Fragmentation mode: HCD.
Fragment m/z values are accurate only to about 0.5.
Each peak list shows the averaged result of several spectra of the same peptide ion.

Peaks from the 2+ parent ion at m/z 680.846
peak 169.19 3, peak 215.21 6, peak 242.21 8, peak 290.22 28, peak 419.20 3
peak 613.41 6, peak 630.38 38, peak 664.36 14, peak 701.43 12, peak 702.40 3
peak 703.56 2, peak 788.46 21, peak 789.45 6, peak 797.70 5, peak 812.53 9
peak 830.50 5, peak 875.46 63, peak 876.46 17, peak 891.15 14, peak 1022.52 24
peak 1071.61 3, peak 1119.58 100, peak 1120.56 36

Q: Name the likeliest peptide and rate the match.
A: KLPFSSAPQDDR (0.99)

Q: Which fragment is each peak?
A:
m/z 242.21: b2
m/z 290.22: y2
m/z 613.41: y5-NH3
m/z 630.38: y5
m/z 701.43: y6
m/z 702.40: y6 M+1
m/z 788.46: y7
m/z 789.45: y7 M+1
m/z 875.46: y8
m/z 876.46: y8 M+1
m/z 1022.52: y9
m/z 1071.61: b10
m/z 1119.58: y10
m/z 1120.56: y10 M+1

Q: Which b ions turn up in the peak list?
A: b2 and b10.

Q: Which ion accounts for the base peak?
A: The peak at m/z 1119.58 is y10: the last 10 residues (PFSSAPQDDR), charge 1+.

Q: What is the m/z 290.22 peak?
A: The ion observed at m/z 290.22 is y2. It represents the last 2 residues (DR), charge 1+.